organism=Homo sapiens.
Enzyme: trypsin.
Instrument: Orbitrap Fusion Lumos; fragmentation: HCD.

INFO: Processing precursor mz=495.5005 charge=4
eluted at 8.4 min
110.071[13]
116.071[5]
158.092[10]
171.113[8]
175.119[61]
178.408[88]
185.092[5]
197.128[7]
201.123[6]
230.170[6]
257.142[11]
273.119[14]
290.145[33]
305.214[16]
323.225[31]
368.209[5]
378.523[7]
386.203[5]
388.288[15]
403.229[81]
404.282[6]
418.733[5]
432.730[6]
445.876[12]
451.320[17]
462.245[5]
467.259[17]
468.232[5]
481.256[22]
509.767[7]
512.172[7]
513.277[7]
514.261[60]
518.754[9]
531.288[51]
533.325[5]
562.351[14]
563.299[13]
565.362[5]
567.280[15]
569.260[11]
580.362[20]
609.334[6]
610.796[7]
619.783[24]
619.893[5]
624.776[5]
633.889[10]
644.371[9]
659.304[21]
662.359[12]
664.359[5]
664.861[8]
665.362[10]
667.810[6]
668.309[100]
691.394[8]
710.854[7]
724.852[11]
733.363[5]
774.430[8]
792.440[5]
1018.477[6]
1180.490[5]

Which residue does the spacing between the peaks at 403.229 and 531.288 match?
Gap of 128.059 observed, consistent with residue mass 128.059 for glutamine (Q).

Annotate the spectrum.
175.119 (y1), 290.145 (y2), 403.229 (y3), 531.288 (y4), 644.371 (y5), 1018.477 (y9), 481.256 (b6++), 509.767 (b7++), 567.280 (b8++), 610.796 (b9++), 668.309 (b10++), 724.852 (b11++), 158.092 (y1-NH3), 273.119 (y2-NH3), 386.203 (y3-NH3), 513.277 (y4-H2O), 514.261 (y4-NH3), 257.142 (y4-H2O++), 659.304 (b10-H2O++), 110.071 (Imm-H), 305.214 (cleaved tag)

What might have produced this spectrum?
[+304.2071]-PTGTYHGDSDLQLDR
P(correct): 0.99
Not ruled out: none

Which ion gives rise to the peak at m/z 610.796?
m/z 610.796 is due to b9++, that is, the first 9 residues (PTGTYHGDS), charge 2+.